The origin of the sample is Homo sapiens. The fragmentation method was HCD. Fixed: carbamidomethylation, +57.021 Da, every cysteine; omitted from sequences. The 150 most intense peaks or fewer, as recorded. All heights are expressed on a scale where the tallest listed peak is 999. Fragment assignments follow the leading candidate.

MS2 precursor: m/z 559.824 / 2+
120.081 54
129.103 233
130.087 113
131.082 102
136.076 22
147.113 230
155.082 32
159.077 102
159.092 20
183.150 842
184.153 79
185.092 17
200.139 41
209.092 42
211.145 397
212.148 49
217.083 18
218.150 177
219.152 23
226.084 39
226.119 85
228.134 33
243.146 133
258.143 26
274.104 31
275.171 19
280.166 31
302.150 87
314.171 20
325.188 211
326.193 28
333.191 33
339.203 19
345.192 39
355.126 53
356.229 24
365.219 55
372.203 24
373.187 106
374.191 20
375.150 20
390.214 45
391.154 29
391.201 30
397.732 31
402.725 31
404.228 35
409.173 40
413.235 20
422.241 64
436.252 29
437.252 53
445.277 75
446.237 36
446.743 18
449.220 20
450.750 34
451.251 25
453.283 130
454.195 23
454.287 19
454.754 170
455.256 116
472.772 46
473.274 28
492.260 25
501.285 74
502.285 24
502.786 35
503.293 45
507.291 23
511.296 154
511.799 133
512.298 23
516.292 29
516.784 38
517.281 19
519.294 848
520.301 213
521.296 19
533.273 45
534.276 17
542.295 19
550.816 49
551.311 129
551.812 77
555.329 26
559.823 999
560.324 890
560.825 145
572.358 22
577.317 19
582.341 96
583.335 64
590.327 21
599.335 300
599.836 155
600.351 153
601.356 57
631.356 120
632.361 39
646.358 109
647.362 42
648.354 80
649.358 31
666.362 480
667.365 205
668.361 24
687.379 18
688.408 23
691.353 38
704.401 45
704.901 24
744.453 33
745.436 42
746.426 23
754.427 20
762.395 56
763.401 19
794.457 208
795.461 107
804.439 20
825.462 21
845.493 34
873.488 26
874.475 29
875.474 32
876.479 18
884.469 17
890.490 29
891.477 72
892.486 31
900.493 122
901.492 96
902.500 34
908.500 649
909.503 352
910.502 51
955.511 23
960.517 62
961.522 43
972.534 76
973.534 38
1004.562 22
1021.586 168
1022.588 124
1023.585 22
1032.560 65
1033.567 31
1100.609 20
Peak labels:
mz,ion
147.113,y1 +K
218.150,y2 +A
365.219,y3 +F
422.241,y4 +G
519.294,y5 +P
666.362,y6 +F
794.457,y7 +K
397.732,y7 2+
908.500,y8 +N
454.754,y8 2+
1021.586,y9 +L
511.296,y9 2+
211.145,b2 +PL
325.188,b3 +N
453.283,b4 +K
600.351,b5 +F
754.427,b7 +PG
972.534,b9 +FA
129.103,y1-H2O
130.087,y1-NH3
200.139,y2-H2O
404.228,y4-H2O
891.477,y8-NH3
446.237,y8-NH3 2+
1004.562,y9-NH3
502.786,y9-NH3 2+
436.252,b4-NH3
582.341,b5-H2O
884.469,b8-NH3
955.511,b9-NH3
183.150,a2
572.358,a5
550.816,parent-H2O 2+
551.311,parent-NH3 2+
559.823,parent 2+
155.082,int. PG
228.134,int. LN
243.146,int. NK
302.150,int. FPG
356.229,int. LNK
373.187,int. PGFA
390.214,int. NKF
449.220,int. FPGF
120.081,imm F
184.153,a2 isotope
212.148,b2 isotope
219.152,y2 isotope
326.193,b3 isotope
374.191,int. PGFA isotope
446.743,y8-NH3 2+ isotope
454.287,b4 isotope
455.256,y8 2+ isotope
511.799,y9 2+ isotope
512.298,y9 2+ 2nd isotope
520.301,y5 isotope
551.812,parent-NH3 2+ isotope
560.324,parent 2+ isotope
560.825,parent 2+ 2nd isotope
601.356,b5 isotope
667.365,y6 isotope
795.461,y7 isotope
892.486,y8-NH3 isotope
909.503,y8 isotope
910.502,y8 2nd isotope
973.534,b9 isotope
1022.588,y9 isotope
1023.585,y9 2nd isotope
ID: PLNKFPGFAK, very strong
Modifications: none; Formula: C55H83N13O12; Theoretical neutral mass: 1117.6284 Da; Organism: Homo sapiens; Precursor neutral mass: 1117.633 Da; Stretches of unproven order: none
Probably mixed in: SADTLWGIQK, 2+, precursor 559.80. Ions: b2 159.077, b3 274.104, y2 275.171, b4 375.150, y4 445.277, y5 631.356, y7 845.493, y8 960.517